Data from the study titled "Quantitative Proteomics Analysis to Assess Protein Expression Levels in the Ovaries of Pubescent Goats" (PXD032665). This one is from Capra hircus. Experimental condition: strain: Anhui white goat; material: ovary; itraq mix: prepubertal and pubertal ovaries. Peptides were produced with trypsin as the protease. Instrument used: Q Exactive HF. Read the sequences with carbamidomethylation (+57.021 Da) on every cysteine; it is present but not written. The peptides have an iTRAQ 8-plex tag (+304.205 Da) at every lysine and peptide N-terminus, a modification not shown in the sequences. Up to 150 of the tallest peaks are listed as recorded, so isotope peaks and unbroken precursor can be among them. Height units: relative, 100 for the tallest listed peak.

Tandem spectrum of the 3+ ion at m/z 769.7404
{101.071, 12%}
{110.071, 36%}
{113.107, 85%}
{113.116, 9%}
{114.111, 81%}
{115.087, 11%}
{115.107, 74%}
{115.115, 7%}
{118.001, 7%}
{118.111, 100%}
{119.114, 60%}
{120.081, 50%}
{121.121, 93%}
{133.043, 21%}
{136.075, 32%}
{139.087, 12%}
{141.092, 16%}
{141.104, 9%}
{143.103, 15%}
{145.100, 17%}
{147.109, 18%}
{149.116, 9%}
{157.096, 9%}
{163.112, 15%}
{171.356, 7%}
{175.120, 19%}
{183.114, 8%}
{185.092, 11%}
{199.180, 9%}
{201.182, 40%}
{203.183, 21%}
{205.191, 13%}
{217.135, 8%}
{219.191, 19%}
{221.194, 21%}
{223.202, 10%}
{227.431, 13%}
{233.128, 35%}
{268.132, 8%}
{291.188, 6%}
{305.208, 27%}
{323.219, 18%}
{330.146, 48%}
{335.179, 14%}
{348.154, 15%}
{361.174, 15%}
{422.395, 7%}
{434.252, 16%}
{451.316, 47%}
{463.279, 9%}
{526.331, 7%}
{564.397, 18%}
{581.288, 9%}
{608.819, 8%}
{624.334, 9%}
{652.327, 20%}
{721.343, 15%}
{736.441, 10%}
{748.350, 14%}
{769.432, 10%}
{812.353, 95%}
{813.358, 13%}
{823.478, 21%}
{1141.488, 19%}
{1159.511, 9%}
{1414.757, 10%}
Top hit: EM(ox)ACPYSVLISGDIK (99%)
Mods: oxidation on M2
Calculated monoisotopic mass: 2306.2112 Da
Precursor mass error: -5.1 ppm
Share of listed intensity explained: 59%
Cleavages seen: 9 of 14
Matched peaks: reporter (118.11), b4 (812.35), reporter (121.12), reporter (113.11), reporter (114.11), reporter (115.11), reporter (119.11), int. PYS-18 (330.15), y1 (451.32), imm(Y) (136.08), imm(C(cam)) (133.04), y5 (823.48), b3 (652.33), b7-18 (1141.49), y2 (564.40), b1 (434.25), int. PYS (348.15), b4 isotope (813.36), y4 (736.44), b7 (1159.51), reporter (113.12), b2 (581.29), a3 (624.33), reporter (115.12)